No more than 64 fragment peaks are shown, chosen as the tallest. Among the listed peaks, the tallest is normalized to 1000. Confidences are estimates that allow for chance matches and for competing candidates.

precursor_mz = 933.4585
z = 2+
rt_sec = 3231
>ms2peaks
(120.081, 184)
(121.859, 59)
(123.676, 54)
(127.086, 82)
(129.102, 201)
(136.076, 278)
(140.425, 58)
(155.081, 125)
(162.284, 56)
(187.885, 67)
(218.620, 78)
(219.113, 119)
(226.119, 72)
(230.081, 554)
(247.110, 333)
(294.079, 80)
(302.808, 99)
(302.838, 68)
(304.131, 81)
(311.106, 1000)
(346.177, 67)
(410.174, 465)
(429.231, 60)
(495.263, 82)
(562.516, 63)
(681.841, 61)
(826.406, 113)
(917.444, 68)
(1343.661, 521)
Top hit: YM[+15.9949]VIPISERQDTIGPM
Confidence: fairly confident
Mods: oxidation on M2 | Chemical formula: C81H132N20O26S2 | Mass error: -2.1 ppm | Precursor neutral mass: 1864.902 Da | Residues whose order the peaks leave open: Y1-M2, P5-E8, R9-I13, P15-M16
Ions assigned:
GP-28 internal 127.086
imm. Y 136.076
GP internal 155.081
y_2 247.110
y_3 304.131
b_2 311.106
b_3-64 346.177
b_3 410.174
y_8 917.444
y_12 1343.661

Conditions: The sample: material: conidial surface peptides (trypsin shaving); medium: potato dextrose agar. Digestion: trypsin. The measurements were made on Q Exactive HF.